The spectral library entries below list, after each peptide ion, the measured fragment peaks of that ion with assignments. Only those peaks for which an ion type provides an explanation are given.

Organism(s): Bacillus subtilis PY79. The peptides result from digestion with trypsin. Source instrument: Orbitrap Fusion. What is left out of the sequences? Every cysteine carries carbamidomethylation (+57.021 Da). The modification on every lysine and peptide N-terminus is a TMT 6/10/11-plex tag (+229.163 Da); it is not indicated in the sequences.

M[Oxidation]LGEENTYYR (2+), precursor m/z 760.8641
136.076; 5259 "imm(Y)",
158.093; 890 "y1-NH3",
175.120; 4455 "y1",
230.171; 10000 "cleaved tag",
321.157; 1672 "y2-NH3",
338.183; 704 "y2",
426.293; 882 "b2-CH4SO",
483.315; 815 "b3-CH4SO",
484.220; 705 "y3-NH3",
501.247; 804 "y3",
612.358; 2337 "b4-CH4SO",
716.339; 2147 "y5",
728.870; 7705 "prec-CH4SO 2+",
741.401; 2094 "b5-CH4SO",
845.382; 1803 "y6",
855.444; 3163 "b6-CH4SO",
956.492; 1984 "b7-CH4SO",
1031.446; 3601 "y8",
1144.530; 3116 "y9"
Certainty: firm, 99%

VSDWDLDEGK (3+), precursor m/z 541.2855
102.055; 170 "imm(E)",
159.092; 677 "imm(W)",
201.124; 560 "internal-DL-CO",
217.082; 349 "internal-DE-CO",
229.119; 439 "internal-DL",
230.171; 1986 "cleaved tag",
245.077; 285 "internal-DE",
301.244; 472 "a1",
329.239; 945 "b1",
376.277; 1415 "y1",
416.272; 483 "b2",
433.298; 5425 "y2",
531.299; 4138 "b3",
544.331; 1067 "y3-H2O",
562.341; 2544 "y3",
659.357; 447 "y4-H2O",
677.368; 2905 "y4",
689.383; 664 "a4",
699.367; 250 "b4-H2O",
717.378; 975 "b4",
790.453; 417 "y5",
814.394; 236 "b5-H2O",
832.405; 10000 "b5",
917.494; 107 "a6",
945.489; 227 "b6",
1060.516; 778 "b7"
Certainty: firm, 99%

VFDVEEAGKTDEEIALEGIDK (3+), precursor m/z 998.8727
120.081; 497 "imm(F)",
230.170; 10000 "cleaved tag",
301.244; 2043 "a1",
329.239; 2805 "b1",
376.276; 6337 "y1",
476.308; 727 "b2",
491.304; 1392 "y2",
591.336; 5853 "b3",
661.410; 2423 "y4",
690.405; 1006 "b4",
772.444; 488 "y5-H2O",
790.453; 1338 "y5",
819.448; 1305 "b5",
903.538; 1415 "y6",
948.489; 1767 "b6",
974.573; 1678 "y7",
1019.522; 596 "b7",
1087.656; 794 "y8",
1433.810; 715 "b9",
1649.883; 2691 "b11",
1778.921; 1320 "b12",
1879.974; 2092 "a13",
1907.968; 5295 "b13",
1993.054; 752 "a14",
2021.054; 2597 "b14",
2047.133; 489 "y15",
2092.092; 2188 "b15",
2205.163; 861 "b16",
2404.294; 939 "y18",
2619.356; 523 "b20"
Certainty: firm, 99%

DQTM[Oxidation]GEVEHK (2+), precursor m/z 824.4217
110.071; 443 "imm(H)",
230.171; 4726 "cleaved tag",
317.203; 1016 "a1",
345.198; 3509 "b1",
376.277; 3493 "y1",
445.262; 878 "a2",
473.257; 1586 "b2",
513.336; 4087 "y2",
546.310; 1446 "a3",
574.305; 1588 "b3",
624.369; 435 "y3-H2O",
642.379; 1710 "y3",
657.343; 815 "b4-CH4SO",
741.448; 1126 "y4",
792.428; 10000 "prec-CH4SO 2+",
815.913; 875 "prec-NH3 2+",
843.407; 3452 "b6-CH4SO",
907.406; 412 "b6",
927.513; 1600 "y6",
942.475; 1935 "b7-CH4SO",
1010.549; 1446 "y7-CH4SO",
1071.518; 3166 "b8-CH4SO",
1111.597; 957 "y8-CH4SO",
1208.577; 1227 "b9-CH4SO",
1239.656; 772 "y9-CH4SO"
Certainty: firm, 99%

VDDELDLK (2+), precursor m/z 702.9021
230.171; 10000 "cleaved tag",
301.244; 2166 "a1",
329.239; 2045 "b1",
360.104; 331 "internal-DDE",
376.277; 3937 "y1",
444.267; 4918 "b2",
489.361; 6821 "y2",
559.294; 4189 "b3",
604.388; 1470 "y3",
660.342; 1173 "a4",
688.337; 2717 "b4",
693.900; 306 "prec-H2O 2+",
717.473; 1170 "y4",
773.427; 633 "a5",
801.422; 1230 "b5",
828.504; 331 "y5-H2O",
846.516; 1887 "y5",
916.448; 7461 "b6",
961.542; 2843 "y6",
1029.533; 940 "b7",
1076.569; 2800 "y7"
Certainty: firm, 99%

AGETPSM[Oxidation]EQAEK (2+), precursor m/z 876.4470
230.171; 10000 "cleaved tag",
273.213; 786 "a1",
301.208; 780 "b1",
358.230; 544 "b2",
376.277; 6861 "y1",
459.278; 1126 "a3",
487.273; 2316 "b3",
487.310; 490 "y2-H2O",
505.320; 3055 "y2",
560.326; 1090 "a4",
576.358; 930 "y3",
588.322; 1558 "b4",
687.392; 414 "y4-NH3",
704.417; 741 "y4",
744.411; 537 "a6",
772.409; 540 "b6",
844.453; 2363 "prec-CH4SO 2+",
916.497; 289 "y6-CH4SO",
984.487; 399 "b8-CH4SO",
1003.529; 312 "y7-CH4SO",
1100.583; 1826 "y8-CH4SO",
1112.548; 501 "b9-CH4SO",
1201.631; 474 "y9-CH4SO",
1312.633; 478 "b11-CH4SO",
1387.695; 341 "y11-CH4SO"
Certainty: firm, 99%